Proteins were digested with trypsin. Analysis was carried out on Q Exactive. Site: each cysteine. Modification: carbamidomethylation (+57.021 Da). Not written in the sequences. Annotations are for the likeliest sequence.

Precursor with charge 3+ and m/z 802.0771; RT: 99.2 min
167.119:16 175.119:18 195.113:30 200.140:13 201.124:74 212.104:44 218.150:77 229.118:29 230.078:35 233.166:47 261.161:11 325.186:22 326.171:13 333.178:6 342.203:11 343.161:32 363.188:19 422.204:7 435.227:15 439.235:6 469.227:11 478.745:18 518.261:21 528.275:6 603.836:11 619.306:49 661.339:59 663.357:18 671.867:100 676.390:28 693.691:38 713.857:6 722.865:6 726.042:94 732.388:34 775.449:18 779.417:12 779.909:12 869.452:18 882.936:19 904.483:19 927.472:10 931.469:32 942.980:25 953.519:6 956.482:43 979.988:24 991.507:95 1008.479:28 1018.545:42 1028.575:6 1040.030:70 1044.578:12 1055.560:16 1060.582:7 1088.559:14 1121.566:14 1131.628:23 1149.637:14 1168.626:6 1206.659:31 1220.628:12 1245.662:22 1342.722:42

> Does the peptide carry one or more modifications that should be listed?
Modifications to report: none.

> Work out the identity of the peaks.
218.15 (y2+ +AK) | 333.18 (y3+ +D) | 518.26 (y6+ +GGA) | 619.31 (y7+ +T) | 732.39 (y8+ +I) | 869.45 (y9+ +H) | 435.23 (y9++) | 956.48 (y10+ +S) | 478.75 (y10++) | 1055.56 (y11+ +V) | 528.28 (y11++) | 1168.63 (y12+ +L) | 942.98 (y20++) | 991.51 (y21++ +P) | 1040.03 (y22++ +P) | 693.69 (y22+++) | 1088.56 (y23++ +P) | 726.04 (y23+++) | 229.12 (b2+ +DL) | 326.17 (b3+ +P) | 200.14 (y2-H2O+) | 201.12 (a2+)

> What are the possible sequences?
1. DLPPPPATTSMGALVSHITGGADAK 99%
Looks chimeric with: NDIEVVAINDLGPVETNAHLLR, 3+, precursor 801.43. Ions: 175.12 (y1+) | 230.08 (b2+) | 343.16 (b3+) | 953.52 (y8+) | 1149.64 (y10+) | 1206.66 (y11+)